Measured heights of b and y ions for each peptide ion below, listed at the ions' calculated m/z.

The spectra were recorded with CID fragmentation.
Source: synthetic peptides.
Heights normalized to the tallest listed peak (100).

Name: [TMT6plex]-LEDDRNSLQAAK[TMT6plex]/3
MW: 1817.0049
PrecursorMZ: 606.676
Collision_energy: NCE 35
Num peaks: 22
343.25 3 b1
376.28 9 y1
429.73 6 b5++
447.31 12 y2
472.30 7 b2
486.75 4 b6++
518.35 14 y3
530.27 4 b7++
558.84 53 y8++
586.81 8 b8++
587.32 65 b3
616.35 100 y9++
646.41 10 y4
650.84 9 b9++
673.86 9 y10++
686.36 3 b10++
702.35 16 b4
721.88 2 b11++
738.39 8 y11++
759.49 4 y5
846.52 4 y6
960.57 3 y7

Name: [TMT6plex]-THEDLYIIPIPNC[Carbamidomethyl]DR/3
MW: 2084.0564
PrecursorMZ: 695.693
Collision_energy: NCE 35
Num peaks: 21
331.22 2 b1
413.22 4 b5++
436.21 15 y7++
492.75 6 y8++
494.75 33 b6++
551.29 100 b7++
564.22 1 y4
607.83 70 b8++
656.36 8 b9++
661.27 19 y5
687.37 5 y11++
712.35 2 b4
761.43 1 b11++
774.36 2 y6
825.43 2 b5
871.41 77 y7
984.49 6 y8
988.49 3 b6
1097.58 1 y9
1101.58 4 b7
1214.66 6 b8

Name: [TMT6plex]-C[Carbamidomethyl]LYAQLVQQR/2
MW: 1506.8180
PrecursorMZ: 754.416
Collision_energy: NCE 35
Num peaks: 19
303.18 4 y2
386.23 3 y6++
390.20 72 b1
431.24 15 y3
503.28 52 b2
530.30 19 y4
559.82 3 y9++
643.39 34 y5
666.35 62 b3
737.39 59 b4
771.45 24 y6
842.48 48 y7
865.44 57 b5
978.53 54 b6
1005.55 100 y8
1077.60 82 b7
1118.63 70 y9
1205.66 24 b8
1333.71 28 b9

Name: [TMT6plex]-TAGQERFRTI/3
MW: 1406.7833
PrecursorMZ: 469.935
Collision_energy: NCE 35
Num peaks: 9
346.71 100 y5++
402.26 67 b2
411.24 100 y6++
436.74 67 b6++
459.28 67 b3
536.32 100 y4
539.29 33 y9++
587.34 67 b4
716.38 67 b5

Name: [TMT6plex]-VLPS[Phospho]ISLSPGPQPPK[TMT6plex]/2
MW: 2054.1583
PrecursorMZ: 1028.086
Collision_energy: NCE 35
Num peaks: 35
329.24 13 b1
376.28 27 y1
442.32 48 b2
473.33 11 y2
475.29 5 y7++
518.80 2 y8++
539.38 2 b3
570.38 70 y3
575.35 1 y9++
618.86 2 y10++
675.40 3 y11++
698.44 3 y4
706.37 2 b4
758.90 12 y12++
795.49 16 y5
807.43 9 y13++
819.46 8 b5
852.51 19 y6
863.97 9 y14++
906.49 7 b6
949.57 100 y7
1036.60 19 y8
1106.61 9 b8
1149.68 14 y9
1203.66 6 b9
1236.71 28 y10
1260.68 4 b10
1349.80 14 y11
1357.73 2 b11
1485.79 21 b12
1516.80 23 y12
1582.84 2 b13
1613.85 18 y13
1679.90 3 b14
1726.93 2 y14

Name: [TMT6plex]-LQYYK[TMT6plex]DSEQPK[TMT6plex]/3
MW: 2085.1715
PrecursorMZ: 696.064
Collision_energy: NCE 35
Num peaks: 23
343.25 12 b1
376.28 9 y1
471.31 10 b2
473.33 52 y2
577.85 9 b5++
601.39 10 y3
634.38 5 b3
635.37 100 b6++
645.38 13 y7++
678.88 10 b7++
726.91 8 y8++
730.43 8 y4
743.40 28 b8++
797.44 4 b4
807.43 59 b9++
808.44 29 y9++
817.46 53 y5
855.96 3 b10++
872.47 16 y10++
932.49 8 y6
1269.72 4 b6
1485.80 2 b8
1613.86 4 b9

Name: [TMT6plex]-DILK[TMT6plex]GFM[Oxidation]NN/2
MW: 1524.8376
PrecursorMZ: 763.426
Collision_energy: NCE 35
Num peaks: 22
247.10 4 y2
345.20 92 b1
394.14 5 y3
458.28 51 b2
464.82 100 b4++
478.25 2 y6++
493.33 27 b5++
534.79 5 y7++
541.21 4 y4
566.86 61 b6++
571.37 49 b3
591.33 3 y8++
598.23 15 y5
640.38 45 b7++
697.40 66 b8++
928.62 54 b4
955.49 31 y6
985.64 14 b5
1068.57 28 y7
1132.71 20 b6
1181.66 32 y8
1279.75 9 b7

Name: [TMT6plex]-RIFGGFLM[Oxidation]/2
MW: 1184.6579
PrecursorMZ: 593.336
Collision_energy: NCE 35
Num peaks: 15
279.14 5 y2
352.23 1 b4++
380.74 4 b5++
386.27 5 b1
426.21 1 y3
454.27 38 b6++
499.36 3 b2
510.81 100 b7++
540.25 3 y5
646.42 4 b3
687.32 2 y6
703.45 2 b4
760.47 3 b5
907.54 21 b6
1020.62 18 b7

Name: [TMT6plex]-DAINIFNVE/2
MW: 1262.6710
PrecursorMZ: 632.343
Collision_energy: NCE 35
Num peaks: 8
247.13 18 y2
361.17 18 y3
508.24 45 y4
529.32 18 b3
643.36 18 b4
756.45 100 b5
903.51 45 b6
1017.56 73 b7

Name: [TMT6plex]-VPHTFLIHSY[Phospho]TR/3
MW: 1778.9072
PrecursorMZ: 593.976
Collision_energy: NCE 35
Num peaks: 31
175.12 2 y1
276.17 2 y2
282.18 10 b3++
329.24 16 b1
332.70 23 b4++
372.15 38 y5++
406.24 57 b5++
426.29 4 b2
428.69 16 y6++
462.78 88 b6++
485.23 9 y7++
519.20 48 y3
558.77 18 y8++
563.35 38 b3
587.85 66 b8++
606.23 61 y4
609.29 13 y9++
631.37 7 b9++
664.40 6 b4
677.82 3 y10++
726.35 23 y11++
743.29 100 y5
752.88 4 b10++
803.41 11 b11++
811.47 20 b5
856.37 35 y6
924.55 14 b6
969.46 16 y7
1037.63 20 b7
1116.52 4 y8
1217.57 1 y9

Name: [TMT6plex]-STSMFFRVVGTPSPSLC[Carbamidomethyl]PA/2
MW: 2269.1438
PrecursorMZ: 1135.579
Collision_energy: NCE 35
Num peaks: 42
347.14 3 y3
460.22 1 y4
505.28 2 b3
547.25 2 y5
636.32 6 b4
642.85 12 b9++
644.31 11 y6
670.85 1 y13++
721.89 4 b11++
731.34 3 y7
744.39 2 y14++
770.41 1 b12++
783.39 5 b5
813.93 8 b13++
817.92 1 y15++
828.39 15 y8
862.46 3 b14++
883.44 5 y16++
905.97 22 b15++
926.96 2 y17++
929.44 7 y9
930.46 8 b6
962.51 30 b16++
977.48 3 y18++
986.46 10 y10
1042.53 100 b17++
1085.53 11 y11
1086.56 44 b7
1091.06 8 b18++
1184.60 4 y12
1185.63 8 b8
1284.70 23 b9
1340.70 3 y13
1341.72 10 b10
1442.77 26 b11
1487.77 3 y14
1626.85 11 b13
1634.84 4 y15
1765.88 1 y16
1810.94 2 b15
1852.91 2 y17
1924.02 5 b16